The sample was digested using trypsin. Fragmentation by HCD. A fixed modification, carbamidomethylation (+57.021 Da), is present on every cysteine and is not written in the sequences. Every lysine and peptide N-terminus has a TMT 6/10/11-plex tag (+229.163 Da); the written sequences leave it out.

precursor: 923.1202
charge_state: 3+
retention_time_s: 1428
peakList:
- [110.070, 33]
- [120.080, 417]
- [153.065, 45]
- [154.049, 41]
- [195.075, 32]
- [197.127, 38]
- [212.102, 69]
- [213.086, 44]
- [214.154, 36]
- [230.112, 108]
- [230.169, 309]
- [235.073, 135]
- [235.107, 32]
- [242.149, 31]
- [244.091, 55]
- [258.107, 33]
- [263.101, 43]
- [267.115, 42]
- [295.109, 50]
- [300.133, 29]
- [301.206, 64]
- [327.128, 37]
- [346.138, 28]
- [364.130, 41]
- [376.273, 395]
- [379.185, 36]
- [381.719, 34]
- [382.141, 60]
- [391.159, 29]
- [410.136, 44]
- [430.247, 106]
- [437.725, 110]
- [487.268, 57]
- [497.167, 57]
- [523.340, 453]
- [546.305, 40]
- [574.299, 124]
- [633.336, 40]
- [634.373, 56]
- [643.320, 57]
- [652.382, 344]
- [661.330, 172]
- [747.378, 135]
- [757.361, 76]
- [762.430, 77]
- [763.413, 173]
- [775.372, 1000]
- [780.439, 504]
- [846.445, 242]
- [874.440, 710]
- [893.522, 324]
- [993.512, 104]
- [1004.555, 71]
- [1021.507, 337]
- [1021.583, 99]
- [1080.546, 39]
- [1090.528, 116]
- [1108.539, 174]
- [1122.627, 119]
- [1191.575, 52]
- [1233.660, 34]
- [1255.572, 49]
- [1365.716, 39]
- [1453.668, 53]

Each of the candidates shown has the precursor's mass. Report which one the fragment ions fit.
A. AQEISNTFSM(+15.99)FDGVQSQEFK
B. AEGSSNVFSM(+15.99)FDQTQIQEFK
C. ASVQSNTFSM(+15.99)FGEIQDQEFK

Option B.

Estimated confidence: confident
Assigned peaks:
* 120.080 = Imm-F
* 212.102 = int. QT-H2O
* 214.154 = int. QI-CO
* 230.112 = int. QT
* 230.169 = tag ion
* 235.073 = int. SM(+15.99)
* 235.107 = int. FS
* 242.149 = int. QI
* 244.091 = int. DQ
* 258.107 = int. QE
* 263.101 = int. FD
* 267.115 = int. M(+15.99)F-CO
* 295.109 = int. M(+15.99)F
* 301.206 = b(1)
* 364.130 = int. FSM(+15.99)-H2O
* 376.273 = y(1)
* 381.719 = y(4)-H2O++
* 382.141 = int. FSM(+15.99)
* 391.159 = int. FDQ
* 410.136 = int. M(+15.99)FD
* 430.247 = b(2)
* 487.268 = b(3)
* 497.167 = int. SM(+15.99)FD
* 523.340 = y(2)
* 546.305 = a(4)
* 574.299 = b(4)
* 633.336 = a(5)
* 634.373 = y(3)-H2O
* 643.320 = b(5)-H2O
* 652.382 = y(3)
* 661.330 = b(5)
* 747.378 = a(6)
* 757.361 = b(6)-H2O
* 762.430 = y(4)-H2O
* 763.413 = y(4)-NH3
* 775.372 = b(6)
* 780.439 = y(4)
* 846.445 = a(7)
* 874.440 = b(7)
* 893.522 = y(5)
* 993.512 = a(8)
* 1004.555 = y(6)-NH3
* 1021.507 = b(8)
* 1021.583 = y(6)
* 1080.546 = a(9)
* 1090.528 = b(9)-H2O
* 1108.539 = b(9)
* 1122.627 = y(7)
* 1191.575 = b(10)-CH4SO
* 1233.660 = y(8)-NH3
* 1255.572 = b(10)
* 1365.716 = y(9)
* 1453.668 = b(12)-CH4SO